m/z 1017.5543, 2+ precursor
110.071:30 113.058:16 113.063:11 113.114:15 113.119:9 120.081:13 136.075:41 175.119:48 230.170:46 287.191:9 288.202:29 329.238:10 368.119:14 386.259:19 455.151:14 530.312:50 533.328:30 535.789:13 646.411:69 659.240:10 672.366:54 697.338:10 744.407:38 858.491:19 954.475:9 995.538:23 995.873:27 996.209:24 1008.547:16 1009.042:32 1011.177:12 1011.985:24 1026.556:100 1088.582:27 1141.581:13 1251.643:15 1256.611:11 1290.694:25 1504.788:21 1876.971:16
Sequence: (tmt)-KGDVDTLNIFNNWIR, likely
Measured neutral mass: 2033.094 Da
What each peak is: 175.12 -> y1+, 288.20 -> y2+, 1290.69 -> y10+, 1504.79 -> y12+, 530.31 -> b3+, 744.41 -> b5+, 1008.55 -> precursor-H2O++, 1009.04 -> precursor-NH3++, 120.08 -> imm F, 230.17 -> tag ion

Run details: Organism: Oceanidesulfovibrio marinus. Experimental condition: run type: fraction series; strain: CS1; material: cells. Protease for the digest: trypsin. Mass spectrometer: Q Exactive Plus. Fragmentation method: HCD.